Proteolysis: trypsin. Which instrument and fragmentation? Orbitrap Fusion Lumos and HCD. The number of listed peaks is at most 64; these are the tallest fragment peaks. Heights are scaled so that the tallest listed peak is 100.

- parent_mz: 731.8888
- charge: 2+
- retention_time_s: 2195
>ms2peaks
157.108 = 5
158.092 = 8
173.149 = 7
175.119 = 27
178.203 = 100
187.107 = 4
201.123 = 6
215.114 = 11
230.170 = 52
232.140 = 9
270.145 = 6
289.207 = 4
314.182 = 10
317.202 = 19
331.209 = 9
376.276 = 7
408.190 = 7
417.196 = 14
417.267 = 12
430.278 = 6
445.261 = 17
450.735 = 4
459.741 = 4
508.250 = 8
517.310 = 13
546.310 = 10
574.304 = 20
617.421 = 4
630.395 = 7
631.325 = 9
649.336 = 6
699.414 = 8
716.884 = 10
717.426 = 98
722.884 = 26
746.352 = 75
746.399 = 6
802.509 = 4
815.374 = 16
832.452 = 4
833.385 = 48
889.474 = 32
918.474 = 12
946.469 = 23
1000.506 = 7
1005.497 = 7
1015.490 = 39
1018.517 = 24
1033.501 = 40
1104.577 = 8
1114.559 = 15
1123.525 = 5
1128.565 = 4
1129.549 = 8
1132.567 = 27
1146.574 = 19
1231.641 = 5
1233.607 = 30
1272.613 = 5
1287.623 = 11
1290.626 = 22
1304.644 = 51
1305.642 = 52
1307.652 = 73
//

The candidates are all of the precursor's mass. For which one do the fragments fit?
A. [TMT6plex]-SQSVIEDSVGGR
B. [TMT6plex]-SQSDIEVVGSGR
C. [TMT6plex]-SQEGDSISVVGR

C; [TMT6plex]-SQEGDSISVVGR. Totals of matched b and y ions: 7 for A, 7 for B and 21 for C.

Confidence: 0.99
What each peak is:
  717.426 y7
  746.352 b5
  230.170 intact tag
  833.385 b6
  1033.501 b8
  1015.490 b8-H2O
  889.474 y9
  175.119 y1
  1132.567 b9
  722.884 p-H2O++
  1018.517 y10
  946.469 b7
  574.304 b3
  1146.574 y11
  317.202 b1
  445.261 b2
  815.374 b6-H2O
  1114.559 b9-H2O
  517.310 y5
  918.474 a7
  417.267 a2
  215.114 y2-NH3
  546.310 a3
  314.182 y3-NH3
  331.209 y3
  631.325 b4
  232.140 y2
  158.092 y1-NH3
  1104.577 a9
  1129.549 y11-NH3
  699.414 y7-H2O
  630.395 y6
  1000.506 y10-H2O
  430.278 y4
  201.123 internal-SI
  1231.641 b10
  157.108 y1-H2O
  187.107 internal-SV
  832.452 y8
  1128.565 y11-H2O
  289.207 a1